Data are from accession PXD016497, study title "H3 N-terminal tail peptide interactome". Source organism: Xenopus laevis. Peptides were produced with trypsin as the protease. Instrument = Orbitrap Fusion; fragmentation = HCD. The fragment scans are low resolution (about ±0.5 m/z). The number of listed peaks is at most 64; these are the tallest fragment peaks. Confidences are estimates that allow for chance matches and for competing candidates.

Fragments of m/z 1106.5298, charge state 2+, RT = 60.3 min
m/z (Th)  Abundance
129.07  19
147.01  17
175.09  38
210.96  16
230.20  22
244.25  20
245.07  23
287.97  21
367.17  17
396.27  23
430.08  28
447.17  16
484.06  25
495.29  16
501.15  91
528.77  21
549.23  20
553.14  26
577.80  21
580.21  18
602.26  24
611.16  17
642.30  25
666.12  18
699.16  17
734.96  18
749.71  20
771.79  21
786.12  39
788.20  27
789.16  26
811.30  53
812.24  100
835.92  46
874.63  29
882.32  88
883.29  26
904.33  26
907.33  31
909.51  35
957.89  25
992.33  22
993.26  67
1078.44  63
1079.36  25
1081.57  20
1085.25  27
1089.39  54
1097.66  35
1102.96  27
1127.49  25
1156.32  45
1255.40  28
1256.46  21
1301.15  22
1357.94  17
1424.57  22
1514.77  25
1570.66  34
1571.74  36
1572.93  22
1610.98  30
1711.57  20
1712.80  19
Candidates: {"GGDEALVGEEVPRDWTPQEK": "99%"}
Mods: none; Precursor mass error: +0.3 ppm; Intensity explained: 33%; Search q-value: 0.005; Precursor neutral mass: 2211.045 Da; Cleavage: one end was not made by the enzyme; Order not shown by the fragments: G2-D3, E4-A5, L6-V7, P12-D14, P17-E19
Identified fragments: 501.15 (y4) | 1078.44 (y19²⁺) | 1156.32 (y9) | 786.12 (y13²⁺) | 1571.74 (y13+i) | 1097.66 (parent-H2O²⁺) | 1570.66 (y13) | 1255.40 (y10) | 430.08 (b5) | 788.20 (y6) | 642.30 (b7) | 484.06 (y4-NH3) | 602.26 (y5) | 230.20 (b3) | 1424.57 (b14) | 1256.46 (y10+i) | 1711.57 (b16) | 129.07 (y1-H2O) | 147.01 (y1) | 699.16 (b8)